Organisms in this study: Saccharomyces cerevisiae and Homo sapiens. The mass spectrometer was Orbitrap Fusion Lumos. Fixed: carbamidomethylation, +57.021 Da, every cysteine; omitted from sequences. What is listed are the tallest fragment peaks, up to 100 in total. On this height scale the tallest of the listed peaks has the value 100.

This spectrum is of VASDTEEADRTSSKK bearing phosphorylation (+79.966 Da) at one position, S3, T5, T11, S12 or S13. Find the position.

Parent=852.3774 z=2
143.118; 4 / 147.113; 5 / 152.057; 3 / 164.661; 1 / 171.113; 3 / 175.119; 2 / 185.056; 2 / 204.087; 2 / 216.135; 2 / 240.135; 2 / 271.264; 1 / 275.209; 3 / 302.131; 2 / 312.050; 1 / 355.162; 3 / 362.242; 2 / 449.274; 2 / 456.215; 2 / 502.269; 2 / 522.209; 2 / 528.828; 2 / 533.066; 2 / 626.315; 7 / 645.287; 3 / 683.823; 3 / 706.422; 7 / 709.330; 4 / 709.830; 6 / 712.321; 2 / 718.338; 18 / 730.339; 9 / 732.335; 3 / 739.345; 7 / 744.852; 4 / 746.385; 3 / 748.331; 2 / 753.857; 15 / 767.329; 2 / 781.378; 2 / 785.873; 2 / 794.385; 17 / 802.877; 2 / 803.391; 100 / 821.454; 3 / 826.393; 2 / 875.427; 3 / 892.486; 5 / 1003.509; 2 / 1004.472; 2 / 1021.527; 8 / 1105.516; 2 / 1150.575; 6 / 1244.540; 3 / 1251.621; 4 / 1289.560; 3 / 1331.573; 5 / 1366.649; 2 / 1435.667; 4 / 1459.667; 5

The modification is on S3: VAS[Phospho]DTEEADRTSSKK. The site that agrees with y_11^2+ at 626.315, y_12^2+ at 683.823 and y_11 at 1251.621 is S3 and not T5. Placement on S3 fits y_11^2+ at 626.315, y_6 at 706.422 and y_9 at 1021.527; placement on T11 does not. A modification at S3 accounts for y_11^2+ at 626.315, y_6 at 706.422 and y_9 at 1021.527, whereas one at S12 does not.

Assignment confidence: firm
Annotation: 147.113 (y_1); 275.209 (y_2); 362.242 (y_3); 449.274 (y_4); 706.422 (y_6); 821.454 (y_7); 892.486 (y_8); 1021.527 (y_9); 1150.575 (y_10); 1251.621 (y_11); 626.315 (y_11^2+); 1366.649 (y_12); 683.823 (y_12^2+); 767.329 (y_13^2+); 171.113 (b_2); 1003.509 (y_9-H2O); 502.269 (y_9-H2O^2+); 1435.667 (y_13-H3PO4); 718.338 (y_13-H3PO4^2+); 753.857 (y_14-H3PO4^2+); 240.135 (b_3-H3PO4); 355.162 (b_4-H3PO4); 456.215 (b_5-H3PO4); 1244.540 (b_12-H3PO4); 1331.573 (b_13-H3PO4); 1459.667 (b_14-H3PO4); 730.339 (b_14-H3PO4^2+); 143.118 (a_2); 803.391 (prec-H3PO4^2+); 216.135 (internal-SK)